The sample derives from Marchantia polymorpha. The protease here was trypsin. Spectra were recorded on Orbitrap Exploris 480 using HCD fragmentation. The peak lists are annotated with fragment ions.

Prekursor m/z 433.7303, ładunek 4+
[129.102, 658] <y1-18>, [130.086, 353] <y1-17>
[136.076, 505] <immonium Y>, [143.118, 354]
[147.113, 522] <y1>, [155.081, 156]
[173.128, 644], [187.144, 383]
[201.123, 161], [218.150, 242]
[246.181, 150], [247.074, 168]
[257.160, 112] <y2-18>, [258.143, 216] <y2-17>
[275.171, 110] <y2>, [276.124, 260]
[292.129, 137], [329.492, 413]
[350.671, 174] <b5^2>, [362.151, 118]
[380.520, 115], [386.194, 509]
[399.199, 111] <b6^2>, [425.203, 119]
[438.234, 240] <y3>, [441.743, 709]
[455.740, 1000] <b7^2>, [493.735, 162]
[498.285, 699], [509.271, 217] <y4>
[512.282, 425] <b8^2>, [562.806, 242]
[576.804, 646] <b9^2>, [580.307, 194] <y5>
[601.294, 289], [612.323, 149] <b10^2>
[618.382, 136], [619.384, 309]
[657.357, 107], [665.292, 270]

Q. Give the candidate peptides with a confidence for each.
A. REEERPLIEAAYQK
Estimated confidence: 0.99

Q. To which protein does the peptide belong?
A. Eukaryotic translation initiation factor 3 subunit A (Mp_4g02610, A0AAF6B5K3), residues 699 to 712; the same sequence is also encoded elsewhere (other genes: 1).